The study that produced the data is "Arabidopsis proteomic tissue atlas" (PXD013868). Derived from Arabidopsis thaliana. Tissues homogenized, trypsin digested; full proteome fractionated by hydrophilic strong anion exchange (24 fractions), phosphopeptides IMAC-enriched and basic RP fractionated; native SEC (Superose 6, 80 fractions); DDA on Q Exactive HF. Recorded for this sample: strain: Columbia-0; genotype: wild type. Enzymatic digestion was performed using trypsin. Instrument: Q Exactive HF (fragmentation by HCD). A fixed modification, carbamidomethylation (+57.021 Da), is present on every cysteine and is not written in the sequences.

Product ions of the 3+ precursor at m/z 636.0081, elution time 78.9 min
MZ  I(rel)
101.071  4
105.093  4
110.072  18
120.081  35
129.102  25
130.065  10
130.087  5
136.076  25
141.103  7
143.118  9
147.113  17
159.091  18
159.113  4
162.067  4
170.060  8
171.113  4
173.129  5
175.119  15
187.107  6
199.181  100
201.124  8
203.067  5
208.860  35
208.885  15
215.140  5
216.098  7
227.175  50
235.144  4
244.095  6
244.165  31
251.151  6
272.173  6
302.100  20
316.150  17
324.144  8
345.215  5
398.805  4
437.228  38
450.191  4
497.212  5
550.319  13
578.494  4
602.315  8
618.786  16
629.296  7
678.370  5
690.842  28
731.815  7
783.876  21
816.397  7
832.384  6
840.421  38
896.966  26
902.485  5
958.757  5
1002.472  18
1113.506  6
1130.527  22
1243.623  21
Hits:
  ILIWHLQGEDVQETPK - firm
Error: +1.5 ppm
Intensity explained: 63%
Backbone bonds with an ion: 12 of 15
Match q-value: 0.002
Measured neutral mass: 1905.002 Da
Termini: one end was not made by the enzyme
Stretches of unproven order: G8-E9, D10-V11, Q12-E13
Annotation: {"a2": 199.181, "b2": 227.175, "y14 2+": 840.421, "internal IWH": 437.228, "y2": 244.165, "y12 2+": 690.842, "y15 2+": 896.966, "y1-H2O": 129.102, "y10": 1130.527, "y11": 1243.623, "y13 2+": 783.876, "internal GED": 302.100, "immonium H": 110.072, "y9": 1002.472, "immonium W": 159.091, "y1": 147.113, "y5": 602.315, "internal WH": 324.144, "y7": 816.397, "internal HL": 251.151, "y10-NH3": 1113.506, "y3": 345.215, "y1-NH3": 130.087, "immonium Q": 101.071}